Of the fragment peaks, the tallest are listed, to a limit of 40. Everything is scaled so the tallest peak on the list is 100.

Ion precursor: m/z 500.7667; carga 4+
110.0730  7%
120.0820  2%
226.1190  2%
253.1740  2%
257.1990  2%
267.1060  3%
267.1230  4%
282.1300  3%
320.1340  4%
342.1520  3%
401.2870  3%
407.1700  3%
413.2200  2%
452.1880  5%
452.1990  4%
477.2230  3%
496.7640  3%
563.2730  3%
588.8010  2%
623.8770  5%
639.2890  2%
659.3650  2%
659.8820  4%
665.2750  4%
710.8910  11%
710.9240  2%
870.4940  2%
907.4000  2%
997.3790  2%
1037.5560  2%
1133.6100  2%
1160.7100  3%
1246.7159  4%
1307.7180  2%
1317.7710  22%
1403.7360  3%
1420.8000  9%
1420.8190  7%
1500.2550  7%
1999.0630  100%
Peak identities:
y3 +RIL	401.2870
y10	1246.7159
y10^2	623.8770
y11 +A	1317.7710
y12 +C	1420.8000
y12^2	710.8910
b2 +HE	267.1060
b4 +AN	452.1880
b6^2 +KC	342.1520
y12-NH3	1403.7360
b3-H2O	320.1340
b5-NH3^2	282.1300
b6-H2O	665.2750
H immonium	110.0730
F immonium	120.0820
Best match: HEANKCASFRENVLRIL, probability 90%
Chemical formula: C86H142N28O25S
Precursor mass error: -2.2 ppm
Intensity explained: 34%
Backbone bonds with an ion: 6 of 16
Source protein: Serotransferrin (TF, Q29443)
Organism: Bos taurus
Measured neutral mass: 1999.038 Da
Order not fixed by the main ion series: H1-E2, A3-N4, S8-L14, R15-L17

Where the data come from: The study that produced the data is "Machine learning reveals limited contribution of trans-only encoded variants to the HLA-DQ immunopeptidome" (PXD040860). Sample from Homo sapiens. Sample conditions: run type: fraction series; strain: IHW09093; material: HLA-homozygous B lymphoblastoid cells; medium: RPMI with 15% fetal bovine serum and sodium pyruvate; extract: HLA-DQ-bound peptides (SPVL3 antibody affinity eluate); fraction: RP-HPLC fraction 23. The experiment did not involve protease digestion of the sample. Analysis was carried out on TripleTOF 5600.